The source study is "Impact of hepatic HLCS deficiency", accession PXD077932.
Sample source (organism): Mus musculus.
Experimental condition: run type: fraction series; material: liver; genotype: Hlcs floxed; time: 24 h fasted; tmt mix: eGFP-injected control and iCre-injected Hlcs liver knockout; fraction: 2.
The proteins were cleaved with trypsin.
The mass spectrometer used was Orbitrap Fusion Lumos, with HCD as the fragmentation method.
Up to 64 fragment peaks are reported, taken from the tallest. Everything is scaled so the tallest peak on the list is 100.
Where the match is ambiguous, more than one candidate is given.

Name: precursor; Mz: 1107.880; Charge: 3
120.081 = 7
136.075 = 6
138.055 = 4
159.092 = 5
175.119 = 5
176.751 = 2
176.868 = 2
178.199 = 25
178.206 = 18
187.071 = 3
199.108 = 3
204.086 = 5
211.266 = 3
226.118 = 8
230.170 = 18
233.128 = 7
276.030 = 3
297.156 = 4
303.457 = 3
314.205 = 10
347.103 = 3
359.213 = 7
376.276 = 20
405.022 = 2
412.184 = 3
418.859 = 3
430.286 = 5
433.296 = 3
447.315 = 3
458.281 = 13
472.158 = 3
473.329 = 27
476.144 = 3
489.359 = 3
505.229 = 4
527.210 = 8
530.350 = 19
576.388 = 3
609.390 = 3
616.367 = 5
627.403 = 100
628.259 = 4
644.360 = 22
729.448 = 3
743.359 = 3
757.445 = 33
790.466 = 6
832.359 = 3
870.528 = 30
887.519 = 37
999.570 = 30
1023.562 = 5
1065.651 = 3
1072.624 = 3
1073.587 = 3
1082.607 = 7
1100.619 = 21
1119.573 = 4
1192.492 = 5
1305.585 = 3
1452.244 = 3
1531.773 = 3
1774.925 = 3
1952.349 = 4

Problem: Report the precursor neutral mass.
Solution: With 1.00728 as the proton mass, (m/z − 1.00728) × 3 = 3320.618 Da.

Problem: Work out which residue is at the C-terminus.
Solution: Lysine, symbol K.

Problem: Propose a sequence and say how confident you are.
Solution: (tmt)-EVWLLETPQADDFWC(cam)EGEPYPGPK(tmt)
Probability: 0.99

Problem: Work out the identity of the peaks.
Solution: 376.276 is y1; 473.329 is y2; 530.350 is y3; 627.403 is y4; 314.205 is y4++; 790.466 is y5; 887.519 is y6; 1073.587 is y8; 359.213 is b1; 458.281 is b2; 644.360 is b3; 757.445 is b4; 870.528 is b5; 999.570 is b6; 1100.619 is b7; 609.390 is y4-H2O; 1082.607 is b7-H2O; 430.286 is a2; 616.367 is a3; 729.448 is a4; 1072.624 is a7; 187.071 is int(AD); 199.108 is int(TP); 226.118 is int(PQ); 297.156 is int(PQA); 347.103 is int(C(cam)EG); 412.184 is int(PQAD); 476.144 is int(C(cam)EGE); 527.210 is int(PQADD); 120.081 is immonium F; 136.075 is immonium Y; 159.092 is immonium W; 230.170 is tag ion

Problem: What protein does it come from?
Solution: 2-aminoethanethiol dioxygenase (Ado, Q6PDY2), residues 230 to 253.

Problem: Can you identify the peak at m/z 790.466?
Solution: The signal at m/z 790.466 is annotated y5: the last 5 residues (YPGPK), charge 1+.

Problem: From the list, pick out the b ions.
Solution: b1, b2, b3, b4, b5, b6 and b7.

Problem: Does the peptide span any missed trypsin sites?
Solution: The peptide contains none.